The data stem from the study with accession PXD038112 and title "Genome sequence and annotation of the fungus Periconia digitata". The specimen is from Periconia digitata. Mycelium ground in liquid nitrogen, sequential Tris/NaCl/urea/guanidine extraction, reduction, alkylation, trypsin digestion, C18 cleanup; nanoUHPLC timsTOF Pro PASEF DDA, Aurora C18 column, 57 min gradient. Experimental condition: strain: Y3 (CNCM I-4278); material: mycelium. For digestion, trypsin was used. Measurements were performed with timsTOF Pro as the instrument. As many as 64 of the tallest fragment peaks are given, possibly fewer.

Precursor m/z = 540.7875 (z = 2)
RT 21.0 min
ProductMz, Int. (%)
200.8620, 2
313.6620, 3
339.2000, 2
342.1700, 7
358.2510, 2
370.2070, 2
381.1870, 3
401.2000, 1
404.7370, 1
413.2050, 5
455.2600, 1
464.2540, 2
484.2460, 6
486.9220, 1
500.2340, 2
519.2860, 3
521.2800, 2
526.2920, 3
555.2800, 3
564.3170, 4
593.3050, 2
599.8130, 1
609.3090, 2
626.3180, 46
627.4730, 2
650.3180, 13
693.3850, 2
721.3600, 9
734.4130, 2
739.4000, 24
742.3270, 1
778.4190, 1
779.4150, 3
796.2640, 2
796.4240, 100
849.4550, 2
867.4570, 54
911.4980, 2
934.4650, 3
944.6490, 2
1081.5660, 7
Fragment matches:
y6^2	313.6620
b4	342.1700
y7^2	370.2070
y3	413.2050
b5	455.2600
y4	484.2460
b6	526.2920
y5	555.2800
y6	626.3180
y7	739.4000
y8-H2O	778.4190
y8	796.4240
y9-H2O	849.4550
y9	867.4570
b10	934.4650
Ranked matches:
1) [Carbamyl]-GIAGLAAAHEK: 85%
Elemental formula: C46H77N15O15 | Mass error: -11.0 ppm | Share of listed intensity explained: 78% | Bond coverage: 8 of 10 | From protein: Ran GTPase activating protein 1 (PDIGIT_LOCUS4587, A0A9W4UC40) | Position in protein: 296-306 | Neutral mass: 1079.560 Da | Residues whose order the peaks leave open: G1-I2, H9-E10